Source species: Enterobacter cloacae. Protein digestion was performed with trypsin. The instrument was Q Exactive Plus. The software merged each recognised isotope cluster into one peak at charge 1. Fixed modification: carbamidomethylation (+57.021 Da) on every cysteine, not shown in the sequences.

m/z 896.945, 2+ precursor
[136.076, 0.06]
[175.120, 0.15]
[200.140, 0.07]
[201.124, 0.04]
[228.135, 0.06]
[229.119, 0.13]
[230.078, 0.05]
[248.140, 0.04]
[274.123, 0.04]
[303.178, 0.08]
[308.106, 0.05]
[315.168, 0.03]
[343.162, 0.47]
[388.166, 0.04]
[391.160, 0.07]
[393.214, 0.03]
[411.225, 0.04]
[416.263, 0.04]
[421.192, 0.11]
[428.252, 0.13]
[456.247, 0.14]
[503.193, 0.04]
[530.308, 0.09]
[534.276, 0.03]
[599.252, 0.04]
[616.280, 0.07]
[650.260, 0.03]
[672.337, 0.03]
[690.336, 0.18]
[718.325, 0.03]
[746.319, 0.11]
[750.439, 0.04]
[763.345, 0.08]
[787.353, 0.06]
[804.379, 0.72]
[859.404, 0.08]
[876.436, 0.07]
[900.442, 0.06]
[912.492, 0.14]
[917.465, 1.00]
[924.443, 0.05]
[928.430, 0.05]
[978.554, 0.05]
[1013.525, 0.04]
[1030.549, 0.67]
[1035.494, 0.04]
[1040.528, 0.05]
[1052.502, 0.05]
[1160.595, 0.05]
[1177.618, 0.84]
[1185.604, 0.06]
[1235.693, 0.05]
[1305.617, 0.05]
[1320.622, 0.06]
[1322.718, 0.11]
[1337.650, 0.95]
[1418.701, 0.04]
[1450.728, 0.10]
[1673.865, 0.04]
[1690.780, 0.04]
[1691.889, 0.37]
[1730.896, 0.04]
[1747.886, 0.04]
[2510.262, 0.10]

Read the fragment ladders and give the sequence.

The uncharged mass of the precursor at m/z 896.945 (2+) is 1791.875 Da.

y-ion series, C-terminus onward, starting at 19.018 (water plus a proton):
y1 175.120: +156.102 = R
y2 303.178: +128.058 = Q
y3 416.263: +113.085 = L/I
y4 530.308: +114.045 = N
y5 690.336: +160.028 = C(+57.02)
y6 804.379: +114.043 = N
y7 917.465: +113.086 = L/I
y8 1030.549: +113.084 = L/I
y9 1177.618: +147.069 = F
y10 1337.650: +160.032 = C(+57.02)
y11 1450.728: +113.078 = L/I
Taking the last y ion from MH+ leaves 342.15 = a gap that this step does not resolve

With a proton (1.007) as the starting point, the b ladder from the N-terminus reads:
b2 229.119: +228.112 = a gap that may be D + L/I, or E + V, or M + P (this step gives no order)
b3 343.162: +114.043 = N
b4 456.247: +113.085 = L/I
b5 616.280: +160.033 = C(+57.02)
b6 763.345: +147.065 = F
b7 876.436: +113.091 = L/I

Combined: <gap 228.112>NLCFLLNCNLQR. These steps give only the mass of each gap. L is written for L/I.

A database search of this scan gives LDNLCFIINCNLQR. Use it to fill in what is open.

The gap of 228.112 is LD, calculated 228.111.
Calculated mass 1791.876 Da; observed 1791.875 Da.

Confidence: confident
Marked peaks:
- y1, 175.120
- internal NL-CO, 200.140
- a2, 201.124
- internal NL, 228.135
- b2, 229.119
- internal DN, 230.078
- internal LC, 274.123
- y2, 303.178
- internal CF, 308.106
- a3, 315.168
- b3, 343.162
- internal NLC, 388.166
- y3, 416.263
- internal LCF, 421.192
- a4, 428.252
- b4, 456.247
- internal DNLC, 503.193
- y4, 530.308
- internal LCFI, 534.276
- b5-NH3, 599.252
- b5, 616.280
- y5, 690.336
- b6-NH3, 746.319
- b6, 763.345
- y6-NH3, 787.353
- y6, 804.379
- b7-NH3, 859.404
- b7, 876.436
- y7-NH3, 900.442
- y7, 917.465
- y8-NH3, 1013.525
- y8, 1030.549
- y9-NH3, 1160.595
- y9, 1177.618
- y10-NH3, 1320.622
- y10, 1337.650
- y11, 1450.728